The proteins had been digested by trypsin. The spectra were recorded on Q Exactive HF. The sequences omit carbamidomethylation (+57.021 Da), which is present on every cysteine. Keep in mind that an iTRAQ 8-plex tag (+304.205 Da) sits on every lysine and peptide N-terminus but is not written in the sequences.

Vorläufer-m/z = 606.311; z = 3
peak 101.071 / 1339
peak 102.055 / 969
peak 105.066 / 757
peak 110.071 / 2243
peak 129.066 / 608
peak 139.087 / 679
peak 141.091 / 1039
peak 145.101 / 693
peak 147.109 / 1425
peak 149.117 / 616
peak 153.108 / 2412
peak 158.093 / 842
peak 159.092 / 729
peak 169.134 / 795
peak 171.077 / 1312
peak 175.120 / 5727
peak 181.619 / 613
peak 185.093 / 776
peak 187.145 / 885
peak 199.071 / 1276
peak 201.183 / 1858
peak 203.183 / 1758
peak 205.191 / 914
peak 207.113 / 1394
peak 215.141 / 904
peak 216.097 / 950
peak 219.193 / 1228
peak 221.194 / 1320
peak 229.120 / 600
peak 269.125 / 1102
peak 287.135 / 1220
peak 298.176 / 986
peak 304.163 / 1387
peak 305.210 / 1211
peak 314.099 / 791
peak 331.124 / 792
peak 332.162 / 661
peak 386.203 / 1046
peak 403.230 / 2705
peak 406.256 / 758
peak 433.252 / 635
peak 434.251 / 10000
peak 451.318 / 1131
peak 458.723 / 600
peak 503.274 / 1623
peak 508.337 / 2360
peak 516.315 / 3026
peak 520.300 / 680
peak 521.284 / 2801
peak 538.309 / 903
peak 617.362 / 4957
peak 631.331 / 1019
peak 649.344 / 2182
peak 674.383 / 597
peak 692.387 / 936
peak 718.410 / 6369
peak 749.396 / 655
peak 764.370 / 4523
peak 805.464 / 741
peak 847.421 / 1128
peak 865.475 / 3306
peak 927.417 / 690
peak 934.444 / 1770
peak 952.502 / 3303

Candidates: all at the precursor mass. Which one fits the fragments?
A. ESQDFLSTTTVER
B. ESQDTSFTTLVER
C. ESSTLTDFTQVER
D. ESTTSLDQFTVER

Best fit: B

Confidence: 0.99
Fragment annotation:
101.071	immonium Q
102.055	immonium E
158.093	y1-NH3
175.120	y1
187.145	internal-TL-CO
215.141	internal-TL
216.097	internal-SQ
229.120	internal-VE
287.135	y2-NH3
304.163	y2
305.210	cleaved tag
331.124	internal-SQD
386.203	y3-NH3
403.230	y3
406.256	a1
434.251	b1
503.274	b2-H2O
516.315	y4
521.284	b2
617.362	y5
631.331	b3-H2O
649.344	b3
718.410	y6
764.370	b4
847.421	b5-H2O
865.475	y7
934.444	b6-H2O
952.502	y8